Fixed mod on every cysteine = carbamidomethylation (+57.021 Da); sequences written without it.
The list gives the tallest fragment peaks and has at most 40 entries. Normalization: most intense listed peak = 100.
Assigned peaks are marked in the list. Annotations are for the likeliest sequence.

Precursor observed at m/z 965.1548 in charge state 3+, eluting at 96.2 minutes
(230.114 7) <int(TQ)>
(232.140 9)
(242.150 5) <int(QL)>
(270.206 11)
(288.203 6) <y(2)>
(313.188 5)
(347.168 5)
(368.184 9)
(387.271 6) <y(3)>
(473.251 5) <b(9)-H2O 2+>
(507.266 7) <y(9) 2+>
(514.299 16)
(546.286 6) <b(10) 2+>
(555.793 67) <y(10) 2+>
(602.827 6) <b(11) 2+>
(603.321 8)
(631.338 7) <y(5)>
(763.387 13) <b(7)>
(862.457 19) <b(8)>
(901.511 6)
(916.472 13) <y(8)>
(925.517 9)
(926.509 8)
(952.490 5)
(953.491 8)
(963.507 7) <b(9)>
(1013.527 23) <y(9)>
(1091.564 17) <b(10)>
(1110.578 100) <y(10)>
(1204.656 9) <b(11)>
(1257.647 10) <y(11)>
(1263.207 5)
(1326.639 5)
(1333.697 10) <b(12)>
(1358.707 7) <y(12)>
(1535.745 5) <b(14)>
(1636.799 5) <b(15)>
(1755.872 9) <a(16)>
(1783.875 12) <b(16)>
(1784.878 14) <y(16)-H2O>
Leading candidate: RPYAAGFVTQLESDTFPPGLDEDVIR (99%)
Calculated monoisotopic mass: 2892.4294 Da; Mass error: +4.6 ppm; Matched intensity: 78%; Cleavages seen: 14 of 25; Observed mass: 2892.443 Da; Order taken from the database: R1-F7, S13-D14, G19-D21, E22-D23, I25-R26

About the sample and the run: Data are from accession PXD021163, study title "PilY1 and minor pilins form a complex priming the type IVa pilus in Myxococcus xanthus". The sample derives from Myxococcus xanthus DK 1622. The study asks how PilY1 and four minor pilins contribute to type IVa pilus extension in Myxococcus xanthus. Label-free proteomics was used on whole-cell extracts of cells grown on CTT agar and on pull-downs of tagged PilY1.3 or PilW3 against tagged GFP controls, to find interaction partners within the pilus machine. Cleavage enzyme: trypsin. The instrument used was Q Exactive.